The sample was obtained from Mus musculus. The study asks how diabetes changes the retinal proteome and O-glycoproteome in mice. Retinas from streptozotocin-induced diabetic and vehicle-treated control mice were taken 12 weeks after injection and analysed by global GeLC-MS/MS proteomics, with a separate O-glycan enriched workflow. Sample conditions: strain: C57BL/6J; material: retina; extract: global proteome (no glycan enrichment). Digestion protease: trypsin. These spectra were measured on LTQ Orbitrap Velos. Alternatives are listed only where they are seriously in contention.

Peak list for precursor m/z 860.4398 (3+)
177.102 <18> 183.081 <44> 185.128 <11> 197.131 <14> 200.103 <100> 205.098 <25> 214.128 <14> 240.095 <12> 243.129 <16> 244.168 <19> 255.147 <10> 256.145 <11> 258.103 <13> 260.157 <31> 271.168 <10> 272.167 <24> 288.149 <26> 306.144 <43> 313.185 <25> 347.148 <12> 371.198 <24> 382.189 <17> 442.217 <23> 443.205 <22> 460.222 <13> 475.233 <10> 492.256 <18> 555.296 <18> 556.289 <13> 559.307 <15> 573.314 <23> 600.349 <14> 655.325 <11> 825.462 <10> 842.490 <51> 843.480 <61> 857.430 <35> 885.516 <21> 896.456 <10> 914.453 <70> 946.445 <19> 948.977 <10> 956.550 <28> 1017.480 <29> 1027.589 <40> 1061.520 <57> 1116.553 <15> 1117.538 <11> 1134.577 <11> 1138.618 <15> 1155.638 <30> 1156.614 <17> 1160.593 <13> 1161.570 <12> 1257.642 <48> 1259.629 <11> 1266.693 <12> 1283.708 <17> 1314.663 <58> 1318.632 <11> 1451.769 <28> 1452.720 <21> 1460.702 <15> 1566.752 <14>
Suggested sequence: AQLEQLTTKDHGPVFGPC[Carbamidomethyl]SQLPR (prob. 0.99)
Modified residues: carbamidomethylation on C18; Chemical formula: C112H179N33O35S; Calculated monoisotopic mass: 2578.2962 Da; Precursor mass error: +0.5 ppm; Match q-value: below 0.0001; Stretches of unproven order: A1-Q2, E4-L6, T7-K9, D10-H11, P17-C18, S19-R23
Fragment annotation: 600.349 is y5 | 857.430 is y7 | 914.453 is y8 | 1061.520 is y9 | 1160.593 is y10 | 1257.642 is y11 | 1314.663 is y12 | 1566.752 is y14 | 948.977 is y17^2 | 200.103 is b2 | 313.185 is b3 | 255.147 is y2-17 | 556.289 is b10-17^2